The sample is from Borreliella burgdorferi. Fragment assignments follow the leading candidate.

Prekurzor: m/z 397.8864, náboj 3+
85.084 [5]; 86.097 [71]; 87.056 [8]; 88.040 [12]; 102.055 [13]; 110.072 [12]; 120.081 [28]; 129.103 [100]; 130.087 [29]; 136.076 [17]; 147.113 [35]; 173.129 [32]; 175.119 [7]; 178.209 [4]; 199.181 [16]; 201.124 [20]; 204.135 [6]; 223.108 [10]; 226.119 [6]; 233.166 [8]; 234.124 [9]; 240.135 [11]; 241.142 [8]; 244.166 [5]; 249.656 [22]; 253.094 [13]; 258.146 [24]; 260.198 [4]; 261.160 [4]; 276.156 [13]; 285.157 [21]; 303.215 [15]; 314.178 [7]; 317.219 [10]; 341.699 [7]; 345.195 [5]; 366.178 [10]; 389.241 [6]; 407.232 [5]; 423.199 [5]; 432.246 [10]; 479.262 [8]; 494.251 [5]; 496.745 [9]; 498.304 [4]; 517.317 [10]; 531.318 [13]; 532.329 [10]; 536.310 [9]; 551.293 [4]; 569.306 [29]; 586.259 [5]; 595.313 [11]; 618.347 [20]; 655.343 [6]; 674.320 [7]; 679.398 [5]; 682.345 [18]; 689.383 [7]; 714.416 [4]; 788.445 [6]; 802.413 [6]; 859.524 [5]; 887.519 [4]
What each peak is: 147.113 (y1); 276.156 (y2); 389.241 (y3); 536.310 (y4); 569.306 (b5); 285.157 (b5^2); 129.103 (y1-18); 130.087 (y1-17); 258.146 (y2-18); 551.293 (b5-18); 86.097 (imm. L/I); 102.055 (imm. E); 120.081 (imm. F)
Putative peptide: [Acetyl]-AAN[Deamidated]LRSFLEK (55%); else [Acetyl]-AANLRSFLEK isolated at M+1 (35%)
Deamidation and a 13C precursor both add about 1 Da.
Observed mass: 1190.637 Da